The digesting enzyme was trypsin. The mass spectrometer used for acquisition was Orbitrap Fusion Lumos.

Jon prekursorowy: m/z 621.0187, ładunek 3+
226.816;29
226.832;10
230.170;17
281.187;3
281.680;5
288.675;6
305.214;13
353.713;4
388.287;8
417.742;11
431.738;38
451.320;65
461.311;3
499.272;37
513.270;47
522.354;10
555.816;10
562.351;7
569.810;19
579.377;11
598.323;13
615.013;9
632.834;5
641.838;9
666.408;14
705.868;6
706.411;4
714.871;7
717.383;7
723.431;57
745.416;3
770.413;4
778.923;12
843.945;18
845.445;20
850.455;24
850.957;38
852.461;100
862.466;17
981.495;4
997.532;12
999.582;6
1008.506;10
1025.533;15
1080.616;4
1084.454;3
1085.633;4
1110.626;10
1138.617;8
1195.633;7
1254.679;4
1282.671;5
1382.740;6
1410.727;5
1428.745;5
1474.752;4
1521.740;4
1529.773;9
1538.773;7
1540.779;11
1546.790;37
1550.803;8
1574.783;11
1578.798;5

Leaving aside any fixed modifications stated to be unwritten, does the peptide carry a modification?
The answer is yes: a TMTpro tag on the N-terminus and a TMTpro tag on K11.

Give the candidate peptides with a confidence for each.
(tmtpro)-RDSAQYLGSQK(tmtpro)
Est. probability: 99%

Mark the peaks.
281.680 [y2-NH3++] | 288.675 [b2++] | 305.214 [intact tag] | 431.738 [b5++] | 451.320 [y1] | 461.311 [b1] | 513.270 [b6++] | 562.351 [y2-NH3] | 569.810 [b7++] | 579.377 [y2] | 598.323 [b8++] | 615.013 [precursor-H2O+++] | 632.834 [b9-H2O++] | 641.838 [b9++] | 666.408 [y3] | 705.868 [b10++] | 706.411 [y4-NH3] | 717.383 [b4-NH3] | 723.431 [y4] | 845.445 [b5-NH3] | 862.466 [b5] | 997.532 [a6] | 999.582 [y6] | 1008.506 [b6-NH3] | 1025.533 [b6] | 1110.626 [a7] | 1138.617 [b7] | 1195.633 [b8] | 1254.679 [a9] | 1282.671 [b9] | 1382.740 [a10] | 1410.727 [b10]

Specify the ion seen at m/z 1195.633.
The signal at m/z 1195.633 is annotated b8: the first 8 residues (RDSAQYLG), charge 1+.